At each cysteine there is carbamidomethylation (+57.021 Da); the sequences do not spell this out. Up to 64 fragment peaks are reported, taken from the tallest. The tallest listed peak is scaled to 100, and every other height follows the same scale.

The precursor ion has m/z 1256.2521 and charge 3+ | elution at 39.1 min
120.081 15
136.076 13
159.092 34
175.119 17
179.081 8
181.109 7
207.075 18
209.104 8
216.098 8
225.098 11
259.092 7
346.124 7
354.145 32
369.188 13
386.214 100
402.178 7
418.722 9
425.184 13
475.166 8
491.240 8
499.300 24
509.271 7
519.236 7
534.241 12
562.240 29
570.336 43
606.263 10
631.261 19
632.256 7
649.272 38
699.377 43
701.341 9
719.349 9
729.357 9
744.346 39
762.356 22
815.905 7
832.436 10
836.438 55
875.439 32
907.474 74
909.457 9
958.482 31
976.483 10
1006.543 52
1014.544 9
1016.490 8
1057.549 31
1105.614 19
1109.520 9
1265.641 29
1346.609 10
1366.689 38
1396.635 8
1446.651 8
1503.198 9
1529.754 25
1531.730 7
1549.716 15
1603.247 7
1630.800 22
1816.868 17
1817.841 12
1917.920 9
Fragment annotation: 175.119 = y1 +R; 386.214 = y3 +PN; 499.300 = y4 +L; 570.336 = y5 +A; 699.377 = y6 +E; 836.438 = y7 +H; 418.722 = y7^2; 907.474 = y8 +A; 1006.543 = y9 +V; 1105.614 = y10 +V; 1265.641 = y11 +C; 1366.689 = y12 +T; 1529.754 = y13 +Y; 1630.800 = y14 +T; 815.905 = y14^2; 1816.868 = y16 +GE; 1917.920 = y17 +T; 1016.490 = y18^2 +N; 1109.520 = y19^2 +W; 1346.609 = y23^2; 1446.651 = y25^2 +TV; 1503.198 = y26^2 +L; 1603.247 = y28^2 +SI; 207.075 = b1 +(carb)-Y; 354.145 = b2 +F; 425.184 = b3 +A; 562.240 = b4 +H; 649.272 = b5 +S; 762.356 = b6 +I; 875.439 = b7 +L; 976.483 = b8 +T; 1549.716 = b13; 369.188 = y3-NH3; 631.261 = b5-H2O; 744.346 = b6-H2O; 958.482 = b8-H2O; 1057.549 = b9-H2O; 179.081 = a1; 181.109 = internal AH-CO; 209.104 = internal AH; 216.098 = internal NT; 225.098 = internal HS; 259.092 = internal EE; 346.124 = internal SEE; 402.178 = internal WNT; 475.166 = internal SEEE; 120.081 = imm(F); 136.076 = imm(Y); 159.092 = imm(W)
Likeliest peptide: (carb)-YFAHSILTVSEEEWNTGETYTCVVAHEALPNR
How sure: 0.90
Modifications: carbamylation on the N-terminus
Elemental formula: C166H244N44O55S
Calculated monoisotopic mass: 3765.7369 Da
Intensity explained: 89%
Bonds covered: 26 of 31
Protein's organism: Homo sapiens
Precursor neutral mass: 3765.734 Da
Residues the ladder does not order: S10-E13, G17-E18, P30-N31

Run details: Organism: Homo sapiens. The digesting enzyme was trypsin. The instrument was Q Exactive HF, and the fragmentation method was HCD.